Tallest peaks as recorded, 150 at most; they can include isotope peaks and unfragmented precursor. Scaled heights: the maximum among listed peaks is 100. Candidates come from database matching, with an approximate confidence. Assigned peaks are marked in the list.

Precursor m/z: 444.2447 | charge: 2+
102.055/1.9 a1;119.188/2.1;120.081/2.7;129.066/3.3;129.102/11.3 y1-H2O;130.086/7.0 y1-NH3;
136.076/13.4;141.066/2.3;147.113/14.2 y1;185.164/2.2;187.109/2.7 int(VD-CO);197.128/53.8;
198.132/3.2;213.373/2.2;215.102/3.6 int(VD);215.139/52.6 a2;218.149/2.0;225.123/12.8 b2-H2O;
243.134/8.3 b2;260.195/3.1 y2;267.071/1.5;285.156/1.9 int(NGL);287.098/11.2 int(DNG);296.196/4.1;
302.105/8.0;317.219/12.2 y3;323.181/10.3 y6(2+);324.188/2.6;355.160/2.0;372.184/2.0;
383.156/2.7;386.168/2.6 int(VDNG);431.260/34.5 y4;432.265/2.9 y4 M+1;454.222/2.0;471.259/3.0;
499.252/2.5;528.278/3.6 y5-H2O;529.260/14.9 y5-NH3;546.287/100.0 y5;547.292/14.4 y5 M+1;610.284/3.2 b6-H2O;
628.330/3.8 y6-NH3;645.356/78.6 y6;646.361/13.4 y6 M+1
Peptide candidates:
1. ELVDNGLK | near certain, 99%
Elemental formula: C38H66N10O14; Mass error: -1.3 ppm; Explained intensity: 78%; Cleavages seen: 6 of 7; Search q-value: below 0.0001; Species: Liquorilactobacillus hordei

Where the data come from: Sample conditions: organism: Liquorilactobacillus hordei; strain: TMW 1.1822; material: whole culture cells; treatment: none (single culture); time: 10 hour; medium: water kefir medium. Cleavage enzyme: trypsin. Tandem mass spectra were obtained on Q Exactive HF by means of HCD fragmentation.